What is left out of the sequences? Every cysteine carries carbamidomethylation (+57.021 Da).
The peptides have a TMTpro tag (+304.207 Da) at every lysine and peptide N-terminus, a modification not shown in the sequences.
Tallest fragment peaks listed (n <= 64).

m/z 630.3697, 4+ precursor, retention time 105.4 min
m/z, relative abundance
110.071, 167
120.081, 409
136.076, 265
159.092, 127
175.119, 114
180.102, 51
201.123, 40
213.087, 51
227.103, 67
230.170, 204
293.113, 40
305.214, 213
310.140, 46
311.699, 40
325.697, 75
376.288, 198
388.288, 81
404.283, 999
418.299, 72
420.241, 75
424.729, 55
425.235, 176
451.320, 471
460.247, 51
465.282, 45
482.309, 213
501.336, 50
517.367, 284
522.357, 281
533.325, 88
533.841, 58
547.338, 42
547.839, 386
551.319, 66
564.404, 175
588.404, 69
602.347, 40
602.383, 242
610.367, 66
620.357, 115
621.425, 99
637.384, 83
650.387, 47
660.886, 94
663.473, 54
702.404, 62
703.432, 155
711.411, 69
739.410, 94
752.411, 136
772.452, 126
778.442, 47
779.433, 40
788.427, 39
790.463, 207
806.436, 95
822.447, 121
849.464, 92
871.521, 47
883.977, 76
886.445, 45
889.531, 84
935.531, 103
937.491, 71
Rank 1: IDEKPETFESLVAK (prob. 0.99)
PTMs: only the fixed ones | Molecular formula: C96[13C]21H191N19[15N]6O34 | Monoisotopic mass: 2517.4512 Da | Precursor mass error: -0.6 ppm | Intensity explained: 29% | Order not fixed by the main ion series: E3-K4, P5-E6, F8-E9, S10-L11
Explained peaks:
mz,ion
451.320,y1 +K
522.357,y2 +A
621.425,y3 +V
418.299,b1 +I
533.325,b2 +D
547.839,b4^2 +EK
660.886,b6^2 +PE
711.411,b7^2 +T
849.464,b9^2 +FE
702.404,b7-18^2
883.977,b10-18^2
120.081,immonium F
305.214,tag ion

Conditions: Derived from Homo sapiens. The digesting enzyme was trypsin. Acquisition: HCD on Orbitrap Exploris 480.